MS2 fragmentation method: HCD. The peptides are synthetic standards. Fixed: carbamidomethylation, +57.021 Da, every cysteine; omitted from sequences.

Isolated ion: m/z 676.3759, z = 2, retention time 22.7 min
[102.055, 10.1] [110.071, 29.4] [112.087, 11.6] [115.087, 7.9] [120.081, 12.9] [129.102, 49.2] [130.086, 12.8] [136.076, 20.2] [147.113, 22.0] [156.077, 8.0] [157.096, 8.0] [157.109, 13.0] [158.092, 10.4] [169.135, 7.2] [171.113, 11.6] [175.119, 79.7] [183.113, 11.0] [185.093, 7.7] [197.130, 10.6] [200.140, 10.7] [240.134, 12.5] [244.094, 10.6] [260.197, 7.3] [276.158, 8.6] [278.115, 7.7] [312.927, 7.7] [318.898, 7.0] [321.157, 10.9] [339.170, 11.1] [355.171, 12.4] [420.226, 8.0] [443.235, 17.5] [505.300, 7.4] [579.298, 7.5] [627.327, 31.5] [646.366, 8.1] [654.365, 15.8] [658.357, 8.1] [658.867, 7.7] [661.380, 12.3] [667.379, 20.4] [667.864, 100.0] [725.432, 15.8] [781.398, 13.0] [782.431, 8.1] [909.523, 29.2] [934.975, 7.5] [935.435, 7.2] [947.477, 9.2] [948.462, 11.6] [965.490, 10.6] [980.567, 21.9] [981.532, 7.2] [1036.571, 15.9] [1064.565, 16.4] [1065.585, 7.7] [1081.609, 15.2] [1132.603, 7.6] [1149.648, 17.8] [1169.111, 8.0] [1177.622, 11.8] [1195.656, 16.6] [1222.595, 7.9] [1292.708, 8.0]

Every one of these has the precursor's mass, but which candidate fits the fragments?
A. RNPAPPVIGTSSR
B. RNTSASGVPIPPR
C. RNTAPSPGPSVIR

RNTAPSPGPSVIR (C). Number of matched b and y ions: 4 for A, 5 for B and 12 for C.

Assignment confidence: 99%
Peak labels: 175.119 (y1), 725.432 (y7), 909.523 (y9), 980.567 (y10), 1081.609 (y11), 1195.656 (y12), 443.235 (b4), 627.327 (b6), 781.398 (b8), 965.490 (b10), 1064.565 (b11), 1177.622 (b12), 157.109 (y1-H2O), 158.092 (y1-NH3), 355.171 (b3-NH3), 947.477 (b10-H2O), 948.462 (b10-NH3), 1149.648 (a12), 667.379 (precursor-H2O 2+), 667.864 (precursor-NH3 2+), 185.093 (int. PS), 339.170 (int. PSPG), 112.087 (immonium R-NH3)